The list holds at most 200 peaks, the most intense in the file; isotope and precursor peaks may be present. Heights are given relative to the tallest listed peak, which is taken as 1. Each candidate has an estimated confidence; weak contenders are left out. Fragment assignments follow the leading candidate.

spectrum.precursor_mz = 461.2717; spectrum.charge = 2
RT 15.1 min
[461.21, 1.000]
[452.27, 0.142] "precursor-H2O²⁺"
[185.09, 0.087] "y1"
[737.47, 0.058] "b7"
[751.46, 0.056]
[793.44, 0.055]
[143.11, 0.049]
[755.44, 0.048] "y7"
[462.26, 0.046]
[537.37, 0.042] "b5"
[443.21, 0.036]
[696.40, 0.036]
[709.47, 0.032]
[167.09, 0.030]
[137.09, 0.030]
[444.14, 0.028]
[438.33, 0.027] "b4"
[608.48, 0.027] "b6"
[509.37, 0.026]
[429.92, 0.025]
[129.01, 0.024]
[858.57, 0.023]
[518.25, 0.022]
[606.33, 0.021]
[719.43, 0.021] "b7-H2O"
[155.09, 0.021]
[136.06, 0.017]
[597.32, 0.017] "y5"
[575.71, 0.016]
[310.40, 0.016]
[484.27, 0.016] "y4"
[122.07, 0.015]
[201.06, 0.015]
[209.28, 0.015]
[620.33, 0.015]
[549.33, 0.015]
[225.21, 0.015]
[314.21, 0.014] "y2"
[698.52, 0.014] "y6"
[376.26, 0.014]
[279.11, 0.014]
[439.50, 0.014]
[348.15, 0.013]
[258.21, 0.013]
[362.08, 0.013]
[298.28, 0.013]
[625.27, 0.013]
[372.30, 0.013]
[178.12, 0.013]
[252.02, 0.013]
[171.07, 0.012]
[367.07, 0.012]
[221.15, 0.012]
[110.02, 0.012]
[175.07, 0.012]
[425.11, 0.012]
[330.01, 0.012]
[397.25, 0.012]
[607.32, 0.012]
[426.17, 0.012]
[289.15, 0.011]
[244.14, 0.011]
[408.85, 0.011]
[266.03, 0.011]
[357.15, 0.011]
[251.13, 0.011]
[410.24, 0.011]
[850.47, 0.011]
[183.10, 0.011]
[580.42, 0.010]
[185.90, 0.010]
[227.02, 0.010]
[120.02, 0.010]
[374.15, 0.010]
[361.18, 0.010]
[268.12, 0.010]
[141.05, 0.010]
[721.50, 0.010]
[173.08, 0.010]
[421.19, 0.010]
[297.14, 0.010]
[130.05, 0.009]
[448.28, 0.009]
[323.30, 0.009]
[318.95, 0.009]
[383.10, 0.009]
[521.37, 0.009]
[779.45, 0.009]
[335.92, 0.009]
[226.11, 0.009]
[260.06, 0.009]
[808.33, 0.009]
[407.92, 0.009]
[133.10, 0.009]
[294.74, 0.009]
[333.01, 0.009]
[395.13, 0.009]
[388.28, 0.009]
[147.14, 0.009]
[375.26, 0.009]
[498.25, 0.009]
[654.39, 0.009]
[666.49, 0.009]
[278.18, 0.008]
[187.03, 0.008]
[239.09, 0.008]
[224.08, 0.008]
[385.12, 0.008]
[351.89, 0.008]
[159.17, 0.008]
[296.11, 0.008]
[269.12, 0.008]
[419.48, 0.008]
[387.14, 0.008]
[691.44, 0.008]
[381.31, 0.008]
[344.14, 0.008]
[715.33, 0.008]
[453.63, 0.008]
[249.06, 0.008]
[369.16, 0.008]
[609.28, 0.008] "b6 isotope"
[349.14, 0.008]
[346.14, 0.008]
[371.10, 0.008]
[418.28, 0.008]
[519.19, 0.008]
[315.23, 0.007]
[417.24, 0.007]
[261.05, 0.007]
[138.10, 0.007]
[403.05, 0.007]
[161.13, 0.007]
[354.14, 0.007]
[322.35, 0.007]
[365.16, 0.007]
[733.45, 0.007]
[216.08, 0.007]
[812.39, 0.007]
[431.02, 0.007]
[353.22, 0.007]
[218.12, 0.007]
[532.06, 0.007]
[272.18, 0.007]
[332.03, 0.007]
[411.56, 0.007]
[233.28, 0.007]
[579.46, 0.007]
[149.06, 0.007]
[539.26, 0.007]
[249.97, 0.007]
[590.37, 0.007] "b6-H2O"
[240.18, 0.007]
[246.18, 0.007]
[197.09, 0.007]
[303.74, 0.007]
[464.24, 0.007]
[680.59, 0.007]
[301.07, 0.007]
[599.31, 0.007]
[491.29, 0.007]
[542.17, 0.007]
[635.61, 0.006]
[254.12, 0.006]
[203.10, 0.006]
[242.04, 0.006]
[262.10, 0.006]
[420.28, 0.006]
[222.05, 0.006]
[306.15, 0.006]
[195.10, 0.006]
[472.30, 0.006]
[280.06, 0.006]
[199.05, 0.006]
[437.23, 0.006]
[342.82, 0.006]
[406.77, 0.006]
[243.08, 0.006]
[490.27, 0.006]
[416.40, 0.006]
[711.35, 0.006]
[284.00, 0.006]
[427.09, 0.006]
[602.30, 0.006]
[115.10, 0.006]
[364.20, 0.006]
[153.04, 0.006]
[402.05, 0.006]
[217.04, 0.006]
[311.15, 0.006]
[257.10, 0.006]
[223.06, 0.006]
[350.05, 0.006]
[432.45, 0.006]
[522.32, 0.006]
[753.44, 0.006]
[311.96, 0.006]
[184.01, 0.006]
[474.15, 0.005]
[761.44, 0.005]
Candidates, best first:
* R(+10.01)GTLVAER(+10.01) (99%)
Modifications: a heavy SILAC label on R1 and a heavy SILAC label on R8
Molecular formula: C25[13C]12H68N6[15N]8O12
Backbone bonds with an ion: 7 of 7
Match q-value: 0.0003
From protein: Coronin-1B (CORO1B, Q9BR76)
Position in protein: 207-214
Organism: Homo sapiens
Measured neutral mass: 920.529 Da
Order not shown by the fragments: none

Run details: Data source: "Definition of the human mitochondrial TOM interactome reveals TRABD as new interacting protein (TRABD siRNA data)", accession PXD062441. Sample organism: Homo sapiens. The protein sample was treated with trypsin for digestion. The spectra come from Orbitrap Ascend, and fragmentation was by HCD. Expect fragment mass errors of up to 0.5 m/z.